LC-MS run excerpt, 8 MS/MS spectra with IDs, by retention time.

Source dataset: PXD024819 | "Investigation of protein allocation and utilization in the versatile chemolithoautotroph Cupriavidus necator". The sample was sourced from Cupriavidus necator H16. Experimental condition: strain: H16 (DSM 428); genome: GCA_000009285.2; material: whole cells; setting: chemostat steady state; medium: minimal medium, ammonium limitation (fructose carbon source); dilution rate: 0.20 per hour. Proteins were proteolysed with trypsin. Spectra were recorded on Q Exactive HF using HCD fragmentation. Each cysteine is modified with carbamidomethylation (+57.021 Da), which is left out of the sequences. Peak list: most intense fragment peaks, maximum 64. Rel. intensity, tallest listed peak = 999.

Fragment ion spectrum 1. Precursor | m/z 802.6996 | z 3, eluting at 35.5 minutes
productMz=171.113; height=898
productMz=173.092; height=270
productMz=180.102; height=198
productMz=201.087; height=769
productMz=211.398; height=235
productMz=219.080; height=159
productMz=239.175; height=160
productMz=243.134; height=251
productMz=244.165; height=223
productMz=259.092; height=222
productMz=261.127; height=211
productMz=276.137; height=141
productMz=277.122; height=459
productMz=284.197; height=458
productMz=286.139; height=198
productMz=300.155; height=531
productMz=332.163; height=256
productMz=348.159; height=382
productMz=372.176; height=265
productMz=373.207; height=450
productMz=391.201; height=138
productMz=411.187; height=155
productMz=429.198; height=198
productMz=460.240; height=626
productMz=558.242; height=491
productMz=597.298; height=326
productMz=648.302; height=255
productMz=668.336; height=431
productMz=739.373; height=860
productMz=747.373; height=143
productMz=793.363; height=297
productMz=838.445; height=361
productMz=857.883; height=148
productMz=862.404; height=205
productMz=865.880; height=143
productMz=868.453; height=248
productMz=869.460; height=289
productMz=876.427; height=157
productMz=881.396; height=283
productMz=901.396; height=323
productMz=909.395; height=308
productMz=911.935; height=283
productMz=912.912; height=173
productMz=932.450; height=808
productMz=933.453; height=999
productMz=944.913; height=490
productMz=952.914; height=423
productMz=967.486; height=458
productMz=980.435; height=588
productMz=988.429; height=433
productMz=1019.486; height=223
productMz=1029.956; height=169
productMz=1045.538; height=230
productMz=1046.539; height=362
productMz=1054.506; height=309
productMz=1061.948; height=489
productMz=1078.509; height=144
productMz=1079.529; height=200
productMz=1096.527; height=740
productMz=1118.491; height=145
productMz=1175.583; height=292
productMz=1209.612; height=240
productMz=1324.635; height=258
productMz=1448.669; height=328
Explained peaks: 171.113 b2 | 284.197 b3 | 300.155 int(EVA) | 332.163 int(ALM[Oxidation]) | 372.176 int(IEE) | 373.207 y3 | 429.198 int(EEVA) | 460.240 y4 | 597.298 y5 | 668.336 y6 | 739.373 y7 | 838.445 y8 | 862.404 b9 | 865.880 y16²⁺ | 909.395 y17²⁺ | 952.914 y18²⁺ | 967.486 y9 | 988.429 y19²⁺ | 1029.956 y20-CH4SO²⁺ | 1061.948 y20²⁺ | 1078.509 y10-H2O | 1096.527 y10 | 1118.491 y21²⁺ | 1209.612 y11 | 1324.635 y12
Putative peptide: VALM[Oxidation]ASSEGGM[Dioxidation]DIEEVAAHSPEK, probability 85%
Modified residues: oxidation on M4 and dioxidation on M11; Calculated monoisotopic mass: 2405.0727 Da; Share of listed intensity explained: 45%; Taxon: Cupriavidus necator; Measured neutral mass: 2405.077 Da

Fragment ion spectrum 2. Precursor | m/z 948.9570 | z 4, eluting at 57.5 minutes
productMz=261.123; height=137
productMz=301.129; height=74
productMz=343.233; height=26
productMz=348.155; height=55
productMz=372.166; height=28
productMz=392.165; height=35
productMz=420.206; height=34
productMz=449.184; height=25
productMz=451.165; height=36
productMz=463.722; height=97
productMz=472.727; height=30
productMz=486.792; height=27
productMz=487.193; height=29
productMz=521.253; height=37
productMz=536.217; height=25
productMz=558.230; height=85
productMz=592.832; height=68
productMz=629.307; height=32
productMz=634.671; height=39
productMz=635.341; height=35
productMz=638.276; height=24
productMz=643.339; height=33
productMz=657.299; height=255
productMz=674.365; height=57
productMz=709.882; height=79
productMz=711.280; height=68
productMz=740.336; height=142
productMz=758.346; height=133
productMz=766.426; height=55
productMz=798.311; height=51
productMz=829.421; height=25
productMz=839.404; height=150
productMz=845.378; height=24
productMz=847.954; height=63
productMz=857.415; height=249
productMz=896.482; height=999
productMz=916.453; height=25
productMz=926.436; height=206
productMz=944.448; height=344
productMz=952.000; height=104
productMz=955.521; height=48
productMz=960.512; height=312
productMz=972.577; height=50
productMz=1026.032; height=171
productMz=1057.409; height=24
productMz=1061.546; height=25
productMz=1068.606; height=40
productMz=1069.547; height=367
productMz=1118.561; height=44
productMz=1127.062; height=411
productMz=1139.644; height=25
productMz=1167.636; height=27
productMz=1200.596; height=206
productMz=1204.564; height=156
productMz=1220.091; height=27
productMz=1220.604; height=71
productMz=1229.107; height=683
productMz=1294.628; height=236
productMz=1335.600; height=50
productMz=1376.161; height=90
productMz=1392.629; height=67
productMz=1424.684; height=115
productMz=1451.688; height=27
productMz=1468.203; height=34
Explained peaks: 261.123 int(PY) | 301.129 b2 | 348.155 int(SPY) | 372.166 b3 | 392.165 int(PYM) | 420.206 b8-H2O²⁺ | 449.184 int(PYMG) | 451.165 int(MGFD) | 463.722 b9-H2O²⁺ | 472.727 b9²⁺ | 486.792 y8²⁺ | 487.193 b4 | 521.253 b10²⁺ | 558.230 b5 | 592.832 y10²⁺ | 629.307 a6 | 657.299 b6 | 674.365 y11²⁺ | 709.882 y12²⁺ | 711.280 int(PYMGFD) | 740.336 b7-H2O | 758.346 b7 | 766.426 y13²⁺ | 829.421 a8 | 839.404 b8-H2O | 847.954 y14²⁺ | 857.415 b8 | 896.482 y15²⁺ | 916.453 a9 | 926.436 b9-H2O | 944.448 b9 | 952.000 y16-NH3²⁺ | 960.512 y16²⁺ | 972.577 y8 | 1026.032 y17²⁺ | 1069.547 y18²⁺ | 1127.062 y19²⁺ | 1167.636 y10-NH3 | 1200.596 y20²⁺ | 1204.564 b11 | 1220.091 y21-H2O²⁺ | 1220.604 y21-NH3²⁺ | 1229.107 y21²⁺ | 1294.628 y22²⁺ | 1335.600 b12 | 1376.161 y23²⁺ | 1392.629 b13 | 1424.684 y24²⁺ | 1468.203 y25²⁺
Putative peptide: YHADAVTVSPYMGFDSMQPYLAYPDRGVIVLCR at M+1, probability 99%
Modified residues: only the fixed ones; Calculated monoisotopic mass: 3790.7946 Da; Share of listed intensity explained: 93%; Taxon: Cupriavidus necator; Measured neutral mass: 3791.799 Da (M+1 peak)

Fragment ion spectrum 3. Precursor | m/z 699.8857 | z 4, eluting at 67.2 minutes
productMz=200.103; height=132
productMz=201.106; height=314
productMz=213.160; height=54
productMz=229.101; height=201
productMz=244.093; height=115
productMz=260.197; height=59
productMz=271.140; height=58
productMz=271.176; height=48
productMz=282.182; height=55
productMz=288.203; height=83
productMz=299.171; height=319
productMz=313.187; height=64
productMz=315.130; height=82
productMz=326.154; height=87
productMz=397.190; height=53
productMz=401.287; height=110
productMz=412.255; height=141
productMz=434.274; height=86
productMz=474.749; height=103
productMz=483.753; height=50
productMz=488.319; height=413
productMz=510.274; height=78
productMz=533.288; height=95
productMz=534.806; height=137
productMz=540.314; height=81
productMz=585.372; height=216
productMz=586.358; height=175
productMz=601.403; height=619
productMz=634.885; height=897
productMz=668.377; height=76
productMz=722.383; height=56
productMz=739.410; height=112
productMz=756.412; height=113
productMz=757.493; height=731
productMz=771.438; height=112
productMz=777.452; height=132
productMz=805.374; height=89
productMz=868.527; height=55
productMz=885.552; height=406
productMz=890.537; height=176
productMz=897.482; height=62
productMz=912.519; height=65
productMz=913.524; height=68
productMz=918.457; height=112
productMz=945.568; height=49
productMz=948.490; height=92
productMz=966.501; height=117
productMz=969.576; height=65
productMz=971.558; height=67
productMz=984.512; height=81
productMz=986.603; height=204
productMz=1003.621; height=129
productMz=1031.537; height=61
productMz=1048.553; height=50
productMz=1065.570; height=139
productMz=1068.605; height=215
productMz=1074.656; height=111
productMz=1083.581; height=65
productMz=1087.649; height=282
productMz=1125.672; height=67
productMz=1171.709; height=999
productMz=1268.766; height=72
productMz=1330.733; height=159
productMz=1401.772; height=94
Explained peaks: 200.103 int(QA) | 213.160 int(VL) | 244.093 int(N[Deamidated]Q) | 271.140 int(AQA) | 271.176 a3 | 288.203 y2 | 299.171 b3 | 313.187 int(LAQ) | 315.130 int(QAN[Deamidated]) | 401.287 y3 | 412.255 b4 | 434.274 y8-H2O²⁺ | 488.319 y4 | 540.314 b5 | 601.403 y5 | 668.377 b6 | 722.383 b7-NH3 | 739.410 b7 | 756.412 y14-H2O²⁺ | 757.493 y7 | 868.527 y8-NH3 | 885.552 y8 | 897.482 b9 | 966.501 b10-H2O | 969.576 y9-NH3 | 984.512 b10 | 986.603 y9 | 1065.570 b11-H2O | 1083.581 b11 | 1087.649 y10 | 1330.733 y12 | 1401.772 y13
Putative peptide: ANILQQAGTSVLAQAN[Deamidated]QTTQGVLSLLR, probability 90%; ANILQQAGTSVLAQANQ[Deamidated]TTQGVLSLLR, probability 5%
The peaks do not settle the modification site.
Modified residues: deamidation on N16; Calculated monoisotopic mass: 2795.5141 Da; Share of listed intensity explained: 50%; Taxon: Cupriavidus necator; Measured neutral mass: 2795.514 Da

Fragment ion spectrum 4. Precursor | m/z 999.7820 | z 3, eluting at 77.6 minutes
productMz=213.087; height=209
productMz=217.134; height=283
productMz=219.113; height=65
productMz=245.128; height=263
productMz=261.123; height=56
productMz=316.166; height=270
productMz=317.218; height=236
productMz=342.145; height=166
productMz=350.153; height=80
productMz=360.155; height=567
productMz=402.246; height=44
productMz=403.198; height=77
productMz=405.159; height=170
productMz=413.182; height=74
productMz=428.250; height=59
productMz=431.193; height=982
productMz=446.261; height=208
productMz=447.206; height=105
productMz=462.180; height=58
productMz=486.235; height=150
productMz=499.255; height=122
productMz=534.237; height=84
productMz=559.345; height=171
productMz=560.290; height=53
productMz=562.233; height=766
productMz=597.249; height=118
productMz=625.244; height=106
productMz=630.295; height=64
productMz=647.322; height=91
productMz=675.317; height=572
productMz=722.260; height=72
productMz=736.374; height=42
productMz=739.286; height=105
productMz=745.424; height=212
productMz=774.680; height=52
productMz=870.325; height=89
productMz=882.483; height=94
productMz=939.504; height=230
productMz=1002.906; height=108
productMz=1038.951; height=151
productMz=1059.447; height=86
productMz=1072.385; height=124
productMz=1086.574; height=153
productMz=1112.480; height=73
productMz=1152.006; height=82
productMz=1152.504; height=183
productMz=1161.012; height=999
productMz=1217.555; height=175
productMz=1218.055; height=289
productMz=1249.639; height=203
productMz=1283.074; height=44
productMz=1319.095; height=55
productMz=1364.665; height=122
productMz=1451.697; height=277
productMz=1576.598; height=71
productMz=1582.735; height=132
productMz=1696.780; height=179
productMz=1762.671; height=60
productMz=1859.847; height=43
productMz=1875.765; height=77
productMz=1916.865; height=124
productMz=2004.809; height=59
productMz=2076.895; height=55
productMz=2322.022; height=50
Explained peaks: 213.087 b2 | 217.134 int(PF-CO) | 219.113 int(FA) | 245.128 int(PF) | 316.166 int(PFA) | 317.218 y3 | 342.145 b3-H2O | 350.153 int(FAM) | 360.155 b3 | 403.198 a4 | 405.159 int(PFC) | 413.182 b4-H2O | 428.250 y4-H2O | 431.193 b4 | 446.261 y4 | 447.206 int(PFAM) | 462.180 int(PFCG) | 534.237 a5 | 559.345 y5 | 560.290 int(PFAML) | 562.233 b5 | 625.244 int(PFCGY) | 647.322 a6 | 675.317 b6 | 739.286 int(PFCGYN) | 745.424 y6 | 882.483 y7 | 939.504 y8 | 1038.951 y17²⁺ | 1086.574 y9 | 1112.480 y18²⁺ | 1152.006 y19-H2O²⁺ | 1152.504 y19-NH3²⁺ | 1161.012 y19²⁺ | 1217.555 y20²⁺ | 1218.055 y20²⁺ M+1 | 1249.639 y10 | 1283.074 y21²⁺ | 1364.665 y11 | 1451.697 y12 | 1582.735 y13 | 1696.780 y14 | 1859.847 y15 | 1916.865 y16 | 2076.895 y17
Putative peptide: DPFAMLPFCGYNMSDYFGHWLELGK at M+2, probability 99%
Modified residues: only the fixed ones; Calculated monoisotopic mass: 2994.3179 Da; Share of listed intensity explained: 87%; Taxon: Cupriavidus necator; Measured neutral mass: 2996.324 Da (M+2 peak)

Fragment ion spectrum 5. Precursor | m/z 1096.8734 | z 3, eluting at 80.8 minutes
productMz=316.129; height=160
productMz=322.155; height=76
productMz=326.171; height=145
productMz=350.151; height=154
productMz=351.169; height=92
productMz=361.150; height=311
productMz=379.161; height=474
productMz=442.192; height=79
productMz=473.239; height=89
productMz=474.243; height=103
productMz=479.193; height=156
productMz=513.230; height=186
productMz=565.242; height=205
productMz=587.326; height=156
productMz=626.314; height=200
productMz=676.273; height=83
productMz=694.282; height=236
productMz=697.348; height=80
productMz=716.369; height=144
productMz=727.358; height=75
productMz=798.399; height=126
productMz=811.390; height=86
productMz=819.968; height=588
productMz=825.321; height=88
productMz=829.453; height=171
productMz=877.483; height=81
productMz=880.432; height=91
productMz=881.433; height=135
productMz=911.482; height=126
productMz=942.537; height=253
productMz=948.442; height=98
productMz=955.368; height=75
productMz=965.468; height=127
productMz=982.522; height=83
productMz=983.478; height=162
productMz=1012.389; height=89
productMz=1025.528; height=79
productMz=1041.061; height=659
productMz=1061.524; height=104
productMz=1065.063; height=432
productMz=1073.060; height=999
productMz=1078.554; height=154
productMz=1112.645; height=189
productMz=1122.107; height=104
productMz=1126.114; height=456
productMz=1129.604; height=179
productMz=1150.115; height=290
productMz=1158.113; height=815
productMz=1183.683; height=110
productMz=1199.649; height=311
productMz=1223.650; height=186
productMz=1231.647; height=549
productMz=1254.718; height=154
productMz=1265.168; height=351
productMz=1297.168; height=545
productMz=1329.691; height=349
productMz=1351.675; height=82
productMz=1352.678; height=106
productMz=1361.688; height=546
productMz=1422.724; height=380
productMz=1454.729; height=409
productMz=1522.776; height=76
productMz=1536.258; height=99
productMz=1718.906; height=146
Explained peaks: 316.129 int(WE) | 322.155 int(YW-CO) | 350.151 int(YW) | 351.169 a3 | 361.150 b3-H2O | 379.161 b3 | 474.243 y4 | 479.193 int(YWE) | 565.242 b4 | 587.326 y5 | 676.273 b5-H2O | 694.282 b5 | 716.369 y6 | 819.968 y15²⁺ | 825.321 b6 | 829.453 y7 | 877.483 y16²⁺ | 942.537 y8 | 955.368 b7-NH3 | 1012.389 b8-NH3 | 1041.061 y19-CH4SO²⁺ | 1073.060 y19²⁺ | 1112.645 y10 | 1126.114 y21-CH4SO²⁺ | 1129.604 y20²⁺ | 1158.113 y21²⁺ | 1183.683 y11 | 1199.649 y22-CH4SO²⁺ | 1231.647 y22²⁺ | 1254.718 y12 | 1265.168 y23-CH4SO²⁺ | 1297.168 y23²⁺ | 1329.691 y24-CH4SO²⁺ | 1352.678 y24-H2O²⁺ | 1361.688 y24²⁺ | 1422.724 y25-CH4SO²⁺ | 1454.729 y25²⁺ | 1536.258 y26²⁺
Putative peptide: NTYWEMFGLPM[Oxidation]FDLRDAAGILLEINNAR at M+2, probability 99%
Modified residues: oxidation on M11; Calculated monoisotopic mass: 3285.5951 Da; Share of listed intensity explained: 75%; Measured neutral mass: 3287.598 Da (M+2 peak)

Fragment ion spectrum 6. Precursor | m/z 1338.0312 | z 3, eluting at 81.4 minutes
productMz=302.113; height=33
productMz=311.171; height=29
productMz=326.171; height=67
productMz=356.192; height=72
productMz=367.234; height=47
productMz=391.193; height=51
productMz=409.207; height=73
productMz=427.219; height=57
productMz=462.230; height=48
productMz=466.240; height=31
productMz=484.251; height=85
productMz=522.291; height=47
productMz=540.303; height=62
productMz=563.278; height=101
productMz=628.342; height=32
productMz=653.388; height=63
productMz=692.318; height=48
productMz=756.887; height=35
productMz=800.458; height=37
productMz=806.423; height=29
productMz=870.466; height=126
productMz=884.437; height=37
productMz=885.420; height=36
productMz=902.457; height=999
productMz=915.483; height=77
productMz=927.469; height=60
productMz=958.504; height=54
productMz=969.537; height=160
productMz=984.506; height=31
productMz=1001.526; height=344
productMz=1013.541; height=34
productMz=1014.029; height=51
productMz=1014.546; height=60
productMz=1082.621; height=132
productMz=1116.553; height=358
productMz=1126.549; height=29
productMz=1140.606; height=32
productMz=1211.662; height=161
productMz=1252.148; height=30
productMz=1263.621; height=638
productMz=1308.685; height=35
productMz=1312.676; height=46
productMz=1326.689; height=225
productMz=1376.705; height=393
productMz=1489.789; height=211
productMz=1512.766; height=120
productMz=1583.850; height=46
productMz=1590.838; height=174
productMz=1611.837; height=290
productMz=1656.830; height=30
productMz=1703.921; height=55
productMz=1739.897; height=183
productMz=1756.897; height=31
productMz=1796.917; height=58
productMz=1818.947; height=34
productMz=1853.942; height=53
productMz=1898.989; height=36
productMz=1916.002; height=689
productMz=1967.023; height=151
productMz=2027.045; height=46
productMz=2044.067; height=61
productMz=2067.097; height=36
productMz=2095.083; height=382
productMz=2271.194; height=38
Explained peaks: 302.113 int(DW) | 326.171 int(PDL) | 356.192 int(QGGL) | 391.193 y3 | 427.219 int(PDLT) | 462.230 y4 | 540.303 int(PDLTL) | 563.278 y5 | 628.342 b6 | 653.388 int(PDLTLL) | 692.318 y6 | 756.887 b13²⁺ | 806.423 b14²⁺ | 870.466 b8 | 902.457 y8 | 927.469 b17²⁺ | 958.504 y17²⁺ | 969.537 b9 | 984.506 y9-NH3 | 1001.526 y9 | 1014.029 y18-NH3²⁺ | 1082.621 b10 | 1116.553 y10 | 1211.662 b11 | 1252.148 b23-H2O²⁺ | 1263.621 y11 | 1308.685 b12-H2O | 1326.689 b12 | 1376.705 y12 | 1489.789 y13 | 1512.766 b13 | 1583.850 a14 | 1590.838 y14 | 1611.837 b14 | 1703.921 y15 | 1739.897 b15 | 1796.917 b16 | 1818.947 y16 | 1853.942 b17 | 1898.989 y17-NH3 | 1916.002 y17 | 1967.023 b18 | 2027.045 y18-NH3 | 2044.067 y18 | 2067.097 a19 | 2095.083 b19 | 2271.194 y21
Putative peptide: GLATERLEVLEDWVQGGLQPDLTLLFDVPLETASER at M+2, probability 99%
Modified residues: none; Calculated monoisotopic mass: 4009.0684 Da; Share of listed intensity explained: 90%; Taxon: Cupriavidus necator; Measured neutral mass: 4011.072 Da (M+2 peak)

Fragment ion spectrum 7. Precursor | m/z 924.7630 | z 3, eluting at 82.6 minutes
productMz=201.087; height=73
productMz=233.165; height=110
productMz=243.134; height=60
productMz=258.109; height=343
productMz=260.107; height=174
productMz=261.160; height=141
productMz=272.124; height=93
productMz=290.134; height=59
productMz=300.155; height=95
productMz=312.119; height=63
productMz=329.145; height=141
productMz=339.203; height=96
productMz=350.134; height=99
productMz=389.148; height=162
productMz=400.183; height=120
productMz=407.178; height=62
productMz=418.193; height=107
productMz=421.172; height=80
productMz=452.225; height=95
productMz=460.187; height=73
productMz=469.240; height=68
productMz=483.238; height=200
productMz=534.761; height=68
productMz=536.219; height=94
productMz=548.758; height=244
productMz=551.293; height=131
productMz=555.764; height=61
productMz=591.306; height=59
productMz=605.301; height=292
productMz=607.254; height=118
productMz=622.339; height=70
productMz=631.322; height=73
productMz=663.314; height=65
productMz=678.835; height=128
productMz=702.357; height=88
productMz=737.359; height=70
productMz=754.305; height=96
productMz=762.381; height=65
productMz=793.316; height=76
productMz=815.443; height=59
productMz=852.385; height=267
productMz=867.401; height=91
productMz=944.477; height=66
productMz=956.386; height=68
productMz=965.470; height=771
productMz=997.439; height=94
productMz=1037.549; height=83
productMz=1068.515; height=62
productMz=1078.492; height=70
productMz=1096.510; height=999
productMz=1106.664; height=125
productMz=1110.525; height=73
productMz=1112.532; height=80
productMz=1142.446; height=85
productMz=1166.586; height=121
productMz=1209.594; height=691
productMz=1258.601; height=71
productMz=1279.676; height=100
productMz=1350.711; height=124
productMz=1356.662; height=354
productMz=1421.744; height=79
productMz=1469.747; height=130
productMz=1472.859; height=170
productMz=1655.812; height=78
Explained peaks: 201.087 int(EA) | 233.165 int(LF-CO) | 258.109 int(QE) | 260.107 int(MQ) | 261.160 int(LF) | 272.124 y3-H2O | 290.134 y3 | 300.155 int(LGE) | 329.145 int(QEA) | 350.134 int(GEY) | 389.148 int(MQE) | 400.183 y4-H2O | 407.178 int(FMQ) | 418.193 y4 | 421.172 int(YGEA) | 452.225 b4 | 460.187 int(MQEA) | 483.238 b9²⁺ | 536.219 int(FMQE) | 548.758 b10²⁺ | 551.293 b5 | 605.301 b11²⁺ | 678.835 b12²⁺ | 737.359 b7 | 852.385 b8 | 965.470 b9 | 1068.515 a10 | 1078.492 b10-H2O | 1096.510 b10 | 1209.594 b11 | 1356.662 b12 | 1469.747 b13 | 1655.812 b15
Putative peptide: VSHQVADDLMLFLGEYGEAFMQEAA at M+1, probability 99%
Modified residues: none; Calculated monoisotopic mass: 2770.2619 Da; Share of listed intensity explained: 72%; Taxon: Cupriavidus necator; Measured neutral mass: 2771.267 Da (M+1 peak)

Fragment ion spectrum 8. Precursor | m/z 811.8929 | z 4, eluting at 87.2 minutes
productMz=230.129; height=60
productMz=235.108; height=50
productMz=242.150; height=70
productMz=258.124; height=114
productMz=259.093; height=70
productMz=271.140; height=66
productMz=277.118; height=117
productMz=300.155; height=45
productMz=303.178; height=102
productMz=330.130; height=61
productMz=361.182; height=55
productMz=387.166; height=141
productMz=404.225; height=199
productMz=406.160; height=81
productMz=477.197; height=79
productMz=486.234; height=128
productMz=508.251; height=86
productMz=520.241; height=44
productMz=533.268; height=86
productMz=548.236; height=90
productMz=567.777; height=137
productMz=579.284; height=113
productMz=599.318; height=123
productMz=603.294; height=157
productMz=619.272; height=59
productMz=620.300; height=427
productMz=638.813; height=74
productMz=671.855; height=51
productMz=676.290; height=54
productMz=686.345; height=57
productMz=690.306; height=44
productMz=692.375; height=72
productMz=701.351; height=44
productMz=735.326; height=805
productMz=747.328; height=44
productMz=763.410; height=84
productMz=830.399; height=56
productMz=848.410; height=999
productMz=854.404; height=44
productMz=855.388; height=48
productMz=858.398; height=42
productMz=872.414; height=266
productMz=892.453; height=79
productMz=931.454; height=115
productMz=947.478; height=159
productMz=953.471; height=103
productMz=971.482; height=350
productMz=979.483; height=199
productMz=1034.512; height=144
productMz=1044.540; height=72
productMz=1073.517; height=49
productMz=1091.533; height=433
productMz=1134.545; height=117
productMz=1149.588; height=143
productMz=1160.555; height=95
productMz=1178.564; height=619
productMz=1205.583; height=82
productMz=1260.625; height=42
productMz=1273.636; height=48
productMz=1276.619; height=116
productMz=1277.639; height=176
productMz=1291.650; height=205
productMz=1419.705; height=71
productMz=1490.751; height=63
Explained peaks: 230.129 a2 | 235.108 int(YA) | 242.150 int(QL) | 258.124 b2 | 259.093 int(EE) | 271.140 int(AAQ) | 277.118 int(FE) | 300.155 int(AEV) | 303.178 y3 | 330.130 int(EEA) | 387.166 b3 | 404.225 y4 | 406.160 int(FEE) | 477.197 int(AFEE) | 486.234 b4 | 533.268 y5 | 599.318 b5 | 620.300 y6 | 686.345 b6 | 701.351 y14-H2O²⁺ | 735.326 y7 | 830.399 y8-H2O | 848.410 y8 | 854.404 b8-H2O | 872.414 b8 | 947.478 y9 | 953.471 b9-H2O | 971.482 b9 | 1034.512 y10 | 1073.517 y11-H2O | 1091.533 y11 | 1134.545 b10 | 1160.555 y12-H2O | 1178.564 y12 | 1205.583 b11 | 1273.636 y13-H2O | 1276.619 b12 | 1291.650 y13 | 1419.705 y14 | 1490.751 y15
Putative peptide: WAEVLSADVYAAFEEAAQLSGSVLDSETGAR at M+2, probability 99%
Modified residues: none; Calculated monoisotopic mass: 3241.5415 Da; Share of listed intensity explained: 77%; Taxon: Cupriavidus necator; Measured neutral mass: 3243.542 Da (M+2 peak)